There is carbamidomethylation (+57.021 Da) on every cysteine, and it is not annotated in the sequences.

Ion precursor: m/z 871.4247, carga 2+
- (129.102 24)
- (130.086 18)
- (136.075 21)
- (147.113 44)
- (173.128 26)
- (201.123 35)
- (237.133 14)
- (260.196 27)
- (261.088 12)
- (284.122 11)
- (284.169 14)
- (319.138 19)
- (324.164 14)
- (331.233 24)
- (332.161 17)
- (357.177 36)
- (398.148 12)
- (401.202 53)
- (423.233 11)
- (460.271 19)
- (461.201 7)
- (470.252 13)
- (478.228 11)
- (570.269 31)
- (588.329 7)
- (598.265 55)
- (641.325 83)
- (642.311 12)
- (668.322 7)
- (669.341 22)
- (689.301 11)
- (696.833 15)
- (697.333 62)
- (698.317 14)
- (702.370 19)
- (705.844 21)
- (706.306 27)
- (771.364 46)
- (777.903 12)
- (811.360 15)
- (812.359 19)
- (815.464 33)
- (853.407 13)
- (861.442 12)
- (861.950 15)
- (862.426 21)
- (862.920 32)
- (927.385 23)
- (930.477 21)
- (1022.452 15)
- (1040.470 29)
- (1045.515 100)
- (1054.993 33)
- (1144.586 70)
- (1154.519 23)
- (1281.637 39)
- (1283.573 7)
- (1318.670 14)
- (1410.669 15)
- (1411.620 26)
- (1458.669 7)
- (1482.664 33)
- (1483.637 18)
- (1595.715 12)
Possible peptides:
1. SLMEHVDDLNQEAIK | 0.99
Mods: none; Theoretical neutral mass: 1740.8352 Da; Precursor mass error: -0.2 ppm; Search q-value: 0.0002; Precursor neutral mass: 1740.835 Da
Assigned peaks: 129.102 y1-H2O; 130.086 y1-NH3; 147.113 y1; 173.128 a2; 201.123 b2; 237.133 internal HV; 260.196 y2; 261.088 internal ME; 331.233 y3; 332.161 b3; 398.148 internal MEH; 460.271 y4; 461.201 b4; 570.269 a5; 588.329 y5; 598.265 b5; 641.325 y11++; 669.341 a6; 696.833 y12-H2O++; 697.333 b6; 702.370 y6; 705.844 y12++; 706.306 b12++; 771.364 y13++; 812.359 b7; 815.464 y7; 862.426 precursor-H2O++; 862.920 precursor-NH3++; 927.385 b8; 930.477 y8; 1022.452 b9-H2O; 1040.470 b9; 1045.515 y9; 1144.586 y10; 1154.519 b10; 1281.637 y11; 1410.669 y12; 1411.620 b12; 1482.664 b13; 1595.715 b14

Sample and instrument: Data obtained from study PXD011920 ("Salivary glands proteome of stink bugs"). Experimental condition: material: salivary glands (mature females); extract: soluble protein, trypsin digest. Protein cleavage by trypsin. Instrument | Q Exactive Plus.